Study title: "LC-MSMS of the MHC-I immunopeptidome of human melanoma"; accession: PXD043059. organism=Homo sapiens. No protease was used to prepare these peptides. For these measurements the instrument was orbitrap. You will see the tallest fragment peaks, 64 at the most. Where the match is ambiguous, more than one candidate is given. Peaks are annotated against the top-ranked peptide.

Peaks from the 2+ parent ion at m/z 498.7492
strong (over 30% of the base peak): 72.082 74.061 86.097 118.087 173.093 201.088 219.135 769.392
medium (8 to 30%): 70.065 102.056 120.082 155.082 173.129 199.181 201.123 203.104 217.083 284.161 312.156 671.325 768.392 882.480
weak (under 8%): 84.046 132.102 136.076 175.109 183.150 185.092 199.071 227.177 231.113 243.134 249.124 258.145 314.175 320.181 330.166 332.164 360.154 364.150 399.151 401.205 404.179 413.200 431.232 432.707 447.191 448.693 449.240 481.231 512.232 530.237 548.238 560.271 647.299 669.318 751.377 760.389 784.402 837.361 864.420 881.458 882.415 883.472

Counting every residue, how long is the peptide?
Its length is 9 residues.

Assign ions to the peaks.
118.09 -> y1 +V; 219.14 -> y2 +T; 320.18 -> y3 +T; 201.09 -> b2 +AE; 314.18 -> b3 +L; 401.21 -> b4 +S; 201.12 -> y2-H2O; 449.24 -> y4-H2O; 512.23 -> b5-H2O; 173.09 -> a2; 175.11 -> int. TT-CO; 185.09 -> int. TT-H2O; 199.07 -> int. SE-H2O; 203.10 -> int. TT; 217.08 -> int. SE; 231.11 -> int. FT-H2O; 243.13 -> int. EL; 249.12 -> int. FT; 312.16 -> int. ELS-H2O; 330.17 -> int. ELS; 364.15 -> int. SEF; 72.08 -> V immonium; 74.06 -> T immonium; 84.05 -> E-H2O immonium; 86.10 -> L/I immonium; 102.06 -> E immonium; 120.08 -> F immonium

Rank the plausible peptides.
AELSEFTTV
Conf.: 0.99